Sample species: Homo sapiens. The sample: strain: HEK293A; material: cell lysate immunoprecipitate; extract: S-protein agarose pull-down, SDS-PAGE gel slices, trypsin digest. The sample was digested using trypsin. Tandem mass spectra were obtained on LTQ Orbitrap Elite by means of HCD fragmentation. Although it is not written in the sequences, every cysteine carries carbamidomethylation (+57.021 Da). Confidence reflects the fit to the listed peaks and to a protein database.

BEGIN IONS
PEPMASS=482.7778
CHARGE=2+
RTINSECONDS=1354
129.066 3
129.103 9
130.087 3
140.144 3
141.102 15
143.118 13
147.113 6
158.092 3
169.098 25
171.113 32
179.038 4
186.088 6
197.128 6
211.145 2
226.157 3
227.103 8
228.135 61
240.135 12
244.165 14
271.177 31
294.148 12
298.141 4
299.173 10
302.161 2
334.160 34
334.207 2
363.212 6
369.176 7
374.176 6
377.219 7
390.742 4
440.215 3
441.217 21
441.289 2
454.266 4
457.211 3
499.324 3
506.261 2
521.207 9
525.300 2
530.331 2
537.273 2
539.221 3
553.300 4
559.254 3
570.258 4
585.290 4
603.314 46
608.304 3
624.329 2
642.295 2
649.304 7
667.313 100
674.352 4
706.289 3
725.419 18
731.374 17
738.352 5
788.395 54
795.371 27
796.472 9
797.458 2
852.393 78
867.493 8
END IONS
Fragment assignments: y1 +K at 147.113; y2 +P at 244.165; y5 +AAL at 499.324; y7 +PE at 725.419; y7++ at 363.212; y9 +AA at 867.493; b2 +PA at 169.098; b3 +A at 240.135; b6 +PEA at 537.273; b7 +A at 608.304; y1-H2O at 129.103; y1-NH3 at 130.087; y2-H2O at 226.157; a2 at 141.102
Proposed peptide: PAAPEAALPK
Conf.: 0.90
PTMs: none | Share of listed intensity explained: 16% | Bonds covered: 8 of 9 | From protein: Cyclic GMP-AMP synthase (CGAS, Q8N884) | Protein positions: 38-47 | Protein's organism: Homo sapiens